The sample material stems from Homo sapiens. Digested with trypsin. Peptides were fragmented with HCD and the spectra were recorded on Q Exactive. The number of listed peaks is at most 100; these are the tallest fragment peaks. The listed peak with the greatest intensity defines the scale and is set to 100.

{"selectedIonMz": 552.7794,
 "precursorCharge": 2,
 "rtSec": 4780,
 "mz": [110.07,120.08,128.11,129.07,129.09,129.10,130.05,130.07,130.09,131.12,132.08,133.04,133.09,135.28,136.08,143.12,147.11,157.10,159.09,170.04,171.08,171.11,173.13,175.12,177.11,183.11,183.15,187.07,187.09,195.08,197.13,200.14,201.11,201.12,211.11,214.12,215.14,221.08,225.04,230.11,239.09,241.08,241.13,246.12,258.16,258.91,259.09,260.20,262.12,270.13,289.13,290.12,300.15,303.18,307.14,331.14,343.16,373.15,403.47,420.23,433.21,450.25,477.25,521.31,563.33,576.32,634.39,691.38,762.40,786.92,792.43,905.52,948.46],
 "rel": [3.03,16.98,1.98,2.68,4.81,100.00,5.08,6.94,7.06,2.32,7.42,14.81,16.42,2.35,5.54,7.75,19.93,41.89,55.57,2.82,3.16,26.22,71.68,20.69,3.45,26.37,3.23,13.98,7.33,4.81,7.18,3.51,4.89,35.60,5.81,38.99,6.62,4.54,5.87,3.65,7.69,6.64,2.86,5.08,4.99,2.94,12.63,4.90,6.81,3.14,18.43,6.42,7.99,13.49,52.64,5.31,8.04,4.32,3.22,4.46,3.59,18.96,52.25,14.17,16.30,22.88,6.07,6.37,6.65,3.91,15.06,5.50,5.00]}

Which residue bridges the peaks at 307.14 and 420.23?
That is a gap of 113.09, so it matches leucine or isoleucine (L/I) (residue mass 113.08).

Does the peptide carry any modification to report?
Yes. Modification list: carbamylation on the N-terminus and carbamidomethylation on C8.

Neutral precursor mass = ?
1103.544 Da; that is (m/z − 1.00728) times 2.

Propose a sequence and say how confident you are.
{"[+43.0058]-LGEWVGLC[+57.0215]K": "highly likely"}

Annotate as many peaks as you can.
a1+ = 129.10 | y1-NH3+ = 130.09 | immonium C(cam) = 133.04 | int(GL-CO) = 143.12 | y1+ = 147.11 | b1+ = 157.10 | immonium W = 159.09 | int(GL) = 171.11 | int(GE) = 187.07 | b2+ = 214.12 | y2-H2O+ = 289.13 | y2-NH3+ = 290.12 | y2+ = 307.14 | int(GLC[+57.0215]) = 331.14 | b3+ = 343.16 | int(GEW) = 373.15 | y3+ = 420.23 | y4+ = 477.25 | y5+ = 576.32 | y6+ = 762.40 | y8+ = 948.46